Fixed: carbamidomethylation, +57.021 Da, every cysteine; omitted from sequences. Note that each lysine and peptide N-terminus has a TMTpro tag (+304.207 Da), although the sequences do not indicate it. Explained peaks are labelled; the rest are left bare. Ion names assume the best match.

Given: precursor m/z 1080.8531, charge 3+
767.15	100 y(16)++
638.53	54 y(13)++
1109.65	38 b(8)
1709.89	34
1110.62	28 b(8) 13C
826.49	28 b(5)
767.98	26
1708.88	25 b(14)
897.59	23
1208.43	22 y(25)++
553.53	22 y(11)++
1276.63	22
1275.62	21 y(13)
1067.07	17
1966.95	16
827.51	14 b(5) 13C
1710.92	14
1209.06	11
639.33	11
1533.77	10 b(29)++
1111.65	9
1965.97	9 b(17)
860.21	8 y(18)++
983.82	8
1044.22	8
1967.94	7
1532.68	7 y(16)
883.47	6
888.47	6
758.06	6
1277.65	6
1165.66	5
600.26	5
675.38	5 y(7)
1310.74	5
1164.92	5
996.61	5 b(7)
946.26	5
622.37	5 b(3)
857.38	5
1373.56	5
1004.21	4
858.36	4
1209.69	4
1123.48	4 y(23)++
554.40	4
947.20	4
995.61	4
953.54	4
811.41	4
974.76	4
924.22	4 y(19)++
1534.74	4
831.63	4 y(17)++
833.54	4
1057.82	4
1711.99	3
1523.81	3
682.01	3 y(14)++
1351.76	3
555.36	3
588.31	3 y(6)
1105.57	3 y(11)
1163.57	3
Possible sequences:
* GFIGFP[Oxidation]GLP[Oxidation]GDQGEP[Oxidation]GSP[Oxidation]GP[Oxidation]P[Oxidation]GFSGIDGAR: about even
Precursor neutral mass: 3239.537 Da

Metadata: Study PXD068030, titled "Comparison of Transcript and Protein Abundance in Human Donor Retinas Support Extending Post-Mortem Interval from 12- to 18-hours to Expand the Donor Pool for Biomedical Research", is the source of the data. Species of origin: Homo sapiens. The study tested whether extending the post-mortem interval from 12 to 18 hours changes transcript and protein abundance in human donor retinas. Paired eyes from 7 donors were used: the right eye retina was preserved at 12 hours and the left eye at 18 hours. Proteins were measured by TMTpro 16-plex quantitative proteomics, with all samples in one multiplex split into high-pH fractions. Experimental condition: material: retina (macular punch inferior to fovea); mixed in multiplex: post-mortem interval 12 h and 18 h, 7 donors; fraction: high pH fraction 29% acetonitrile. The proteins had been digested by trypsin. Mass spectrometer Orbitrap Eclipse, fragmentation CID. Fragment m/z values are accurate only to about 0.5.